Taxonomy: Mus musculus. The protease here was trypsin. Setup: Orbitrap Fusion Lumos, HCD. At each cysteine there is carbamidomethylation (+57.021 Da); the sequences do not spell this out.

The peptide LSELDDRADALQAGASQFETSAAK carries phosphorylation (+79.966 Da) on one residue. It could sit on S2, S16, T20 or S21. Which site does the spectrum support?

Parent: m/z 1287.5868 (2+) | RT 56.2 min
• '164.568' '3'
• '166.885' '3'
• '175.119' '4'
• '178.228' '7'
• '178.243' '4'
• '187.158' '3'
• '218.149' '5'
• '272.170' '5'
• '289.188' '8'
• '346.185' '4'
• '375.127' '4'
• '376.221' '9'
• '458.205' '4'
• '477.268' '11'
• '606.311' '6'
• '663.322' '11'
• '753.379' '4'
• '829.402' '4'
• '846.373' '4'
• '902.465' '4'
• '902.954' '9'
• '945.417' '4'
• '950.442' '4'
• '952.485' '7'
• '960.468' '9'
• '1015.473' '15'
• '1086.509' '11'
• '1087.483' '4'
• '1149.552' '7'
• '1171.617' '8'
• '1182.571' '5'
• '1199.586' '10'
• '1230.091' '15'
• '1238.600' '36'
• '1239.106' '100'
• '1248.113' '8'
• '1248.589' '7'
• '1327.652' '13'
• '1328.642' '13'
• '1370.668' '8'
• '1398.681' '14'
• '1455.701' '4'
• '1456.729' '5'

The site is S16: LSELDDRADALQAGAS[+79.9663]QFETSAAK. When tested against y5 at 477.268, y6 at 606.311 and y7 at 753.379, the placement at S16 holds and the placement at T20 does not. Localization to S16 is in line with y4 at 376.221, y5 at 477.268 and y6 at 606.311; localization to S21 is not. The fragment evidence, b9 at 1015.473, b12 at 1327.652 and b13 at 1398.681, agrees with S16 but not with S2.

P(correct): 0.90
Identified fragments:
ion	m/z
y2	218.149
y3	289.188
y4	376.221
y5	477.268
y6	606.311
y7	753.379
b7	829.402
b9	1015.473
b10	1086.509
y12-H3PO4	1149.552
b11-NH3	1182.571
b11	1199.586
parent-H3PO4^2+	1238.600
parent-H3PO4^2+ isotope	1239.106
b12	1327.652
b13	1398.681
b14	1455.701